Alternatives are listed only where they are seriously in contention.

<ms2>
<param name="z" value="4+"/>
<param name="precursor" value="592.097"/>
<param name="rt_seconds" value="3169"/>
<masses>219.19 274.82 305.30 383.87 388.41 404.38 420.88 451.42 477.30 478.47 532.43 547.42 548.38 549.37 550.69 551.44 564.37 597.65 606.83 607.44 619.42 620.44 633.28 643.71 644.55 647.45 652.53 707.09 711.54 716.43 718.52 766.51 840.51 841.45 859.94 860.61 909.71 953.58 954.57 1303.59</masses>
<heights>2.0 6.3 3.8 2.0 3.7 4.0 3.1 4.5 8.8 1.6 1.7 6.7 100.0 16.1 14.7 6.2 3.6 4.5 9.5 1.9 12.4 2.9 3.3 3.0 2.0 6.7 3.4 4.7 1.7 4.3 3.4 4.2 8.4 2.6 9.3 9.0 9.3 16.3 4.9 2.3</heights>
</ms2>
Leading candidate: (itraq8)-VC(cam)FELFADK(itraq8)VPK(itraq8) [confident]
Chemical formula: C89[13C]21H177N24[15N]3O27S
Calculated monoisotopic mass: 2364.3644 Da
Matched intensity: 70%
Peak assignments: 274.82 [y2^2]; 404.38 [b1]; 451.42 [y1]; 477.30 [b5^2]; 548.38 [y2]; 549.37 [y2 isotope]; 550.69 [b6^2]; 564.37 [b2]; 647.45 [y3]; 707.09 [y7^2]; 711.54 [b3]; 840.51 [b4]; 841.45 [b4 isotope]; 859.94 [b9^2]; 909.71 [b10^2]; 953.58 [b5]; 954.57 [b5 isotope]

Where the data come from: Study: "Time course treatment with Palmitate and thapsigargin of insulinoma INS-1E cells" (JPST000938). Biological source: Rattus rattus. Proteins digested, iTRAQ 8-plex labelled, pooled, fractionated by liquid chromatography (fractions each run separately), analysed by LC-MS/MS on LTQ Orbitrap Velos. Conditions of this sample: material: INS-1E insulinoma cells; strain: INS-1E. Digestion protease: trypsin. The instrument in this experiment was LTQ Orbitrap Velos; ions were fragmented by CID. Fragment tolerance: 0.5 m/z.